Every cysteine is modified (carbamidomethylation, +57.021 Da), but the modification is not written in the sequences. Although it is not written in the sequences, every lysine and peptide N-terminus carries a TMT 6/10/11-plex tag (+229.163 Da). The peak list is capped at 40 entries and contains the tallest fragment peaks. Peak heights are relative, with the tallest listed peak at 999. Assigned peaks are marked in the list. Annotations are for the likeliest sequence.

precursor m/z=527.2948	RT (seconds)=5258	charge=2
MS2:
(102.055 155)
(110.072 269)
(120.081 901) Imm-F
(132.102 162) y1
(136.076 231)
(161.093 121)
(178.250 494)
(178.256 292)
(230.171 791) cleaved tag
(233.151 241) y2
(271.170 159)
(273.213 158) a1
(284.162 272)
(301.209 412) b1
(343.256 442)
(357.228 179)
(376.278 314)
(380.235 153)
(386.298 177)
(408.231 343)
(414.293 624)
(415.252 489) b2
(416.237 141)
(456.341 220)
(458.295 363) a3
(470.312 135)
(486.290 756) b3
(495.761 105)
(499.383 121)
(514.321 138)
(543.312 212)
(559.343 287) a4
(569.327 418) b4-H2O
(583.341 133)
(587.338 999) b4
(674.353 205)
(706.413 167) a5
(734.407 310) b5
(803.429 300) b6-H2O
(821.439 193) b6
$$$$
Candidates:
* ANATFSTL | high, 99%
Modified residues: only the fixed ones
Molecular formula: C44[13C]4H77N10[15N]O15
Precursor mass error: +4.3 ppm
Explained intensity: 55%
Backbone bonds with an ion: 7 of 7
Protein: FAD linked oxidase domain protein (Dhaf_4383, B8FVI6)
Location: 222-229
Precursor neutral mass: 1052.575 Da
Specificity: one end was not made by the enzyme
Order taken from the database: none

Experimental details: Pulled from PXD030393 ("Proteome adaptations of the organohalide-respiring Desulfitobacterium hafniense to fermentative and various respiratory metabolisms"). The sample comes from Desulfitobacterium hafniense DCB-2. Conditions of this sample: strain: DCB-2; material: cells; extract: OFF-Gel peptide fraction; fraction: 03. Enzyme used for proteolysis: trypsin. Mass spectrometer Orbitrap Fusion Lumos, fragmentation HCD.